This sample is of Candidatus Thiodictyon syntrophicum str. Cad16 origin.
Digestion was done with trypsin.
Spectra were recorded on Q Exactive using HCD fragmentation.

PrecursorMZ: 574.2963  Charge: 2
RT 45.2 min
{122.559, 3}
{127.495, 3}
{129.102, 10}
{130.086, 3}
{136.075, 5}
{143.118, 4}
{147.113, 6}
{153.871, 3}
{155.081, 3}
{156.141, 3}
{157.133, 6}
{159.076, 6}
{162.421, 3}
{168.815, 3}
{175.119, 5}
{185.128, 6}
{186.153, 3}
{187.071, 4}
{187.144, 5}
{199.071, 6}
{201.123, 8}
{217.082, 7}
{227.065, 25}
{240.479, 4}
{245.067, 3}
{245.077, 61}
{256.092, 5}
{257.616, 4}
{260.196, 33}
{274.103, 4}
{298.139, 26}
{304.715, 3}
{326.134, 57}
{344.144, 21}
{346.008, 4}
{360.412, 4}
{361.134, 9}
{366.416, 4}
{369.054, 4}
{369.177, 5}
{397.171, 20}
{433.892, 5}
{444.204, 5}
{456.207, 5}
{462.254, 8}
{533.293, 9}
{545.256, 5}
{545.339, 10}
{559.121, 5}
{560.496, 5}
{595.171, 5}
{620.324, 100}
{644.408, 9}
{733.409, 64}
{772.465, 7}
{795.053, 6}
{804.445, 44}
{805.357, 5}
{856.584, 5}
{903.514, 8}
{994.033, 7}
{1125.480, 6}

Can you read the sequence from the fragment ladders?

A neutral mass of 1146.578 Da follows from the precursor at m/z 574.2963 with charge 2+.

The y-ion series, read from the C-terminus, with a start of 19.018 (water plus a proton):
y1 147.113: +128.095 = K
y2 260.196: +113.083 = L/I
y4 462.254: +202.058 = possibly A + M, or C + V, or D + S
y5 533.293: +71.039 = A
y6 620.324: +87.031 = S
y7 733.409: +113.085 = L/I
y8 804.445: +71.036 = A
y9 903.514: +99.069 = V
From the final y ion to the full peptide (MH+): 244.07 = possibly D + E, or M(+15.99) + P

The b-ion series, read from the N-terminus, with a start of 1.007 (one proton):
b2 245.077: +244.070 = possibly D + E, or M(+15.99) + P
b3 344.144: +99.067 = V

That gives {244.070}VALSA{202.058}LK; these steps do not settle the rest. Any L could be I.

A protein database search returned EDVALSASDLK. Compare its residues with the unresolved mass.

- ED: calculated 244.070, observed 244.070
- SD: calculated 202.059, observed 202.058
Its calculated mass is 1146.577 Da, and the precursor gives 1146.578.

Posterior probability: 99%
Fragment ions:
mz,ion
129.102,y1-H2O
130.086,y1-NH3
147.113,y1
157.133,internal AL-CO
159.076,internal SA
185.128,internal AL
201.123,internal LS
217.082,a2
227.065,b2-H2O
245.077,b2
256.092,internal ASD-H2O
260.196,y2
274.103,internal ASD
326.134,b3-H2O
344.144,b3
361.134,internal SASD
397.171,b4-H2O
462.254,y4
533.293,y5
620.324,y6
733.409,y7
804.445,y8
903.514,y9